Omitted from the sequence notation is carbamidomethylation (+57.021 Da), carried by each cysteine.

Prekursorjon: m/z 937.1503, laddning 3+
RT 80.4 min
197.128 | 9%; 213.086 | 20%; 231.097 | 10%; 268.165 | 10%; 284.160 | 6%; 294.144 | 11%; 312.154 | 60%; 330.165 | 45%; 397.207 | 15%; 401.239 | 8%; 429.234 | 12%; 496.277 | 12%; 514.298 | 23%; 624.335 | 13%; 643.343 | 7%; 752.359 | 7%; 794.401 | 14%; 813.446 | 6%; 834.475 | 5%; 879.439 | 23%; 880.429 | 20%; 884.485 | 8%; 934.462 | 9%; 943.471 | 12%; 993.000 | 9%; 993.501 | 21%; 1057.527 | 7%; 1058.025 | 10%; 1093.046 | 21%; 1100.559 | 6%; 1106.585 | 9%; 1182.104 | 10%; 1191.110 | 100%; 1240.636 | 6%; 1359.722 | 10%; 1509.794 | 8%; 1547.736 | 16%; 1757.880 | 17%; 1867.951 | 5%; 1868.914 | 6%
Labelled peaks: no ion series assigned
Shortlist: no reliable match
Precursor neutral mass: 2808.429 Da

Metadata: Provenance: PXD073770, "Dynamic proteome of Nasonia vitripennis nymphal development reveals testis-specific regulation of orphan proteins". The analysed material came from Nasonia vitripennis. Peptides were generated by digestion with trypsin. MS used: Q Exactive HF.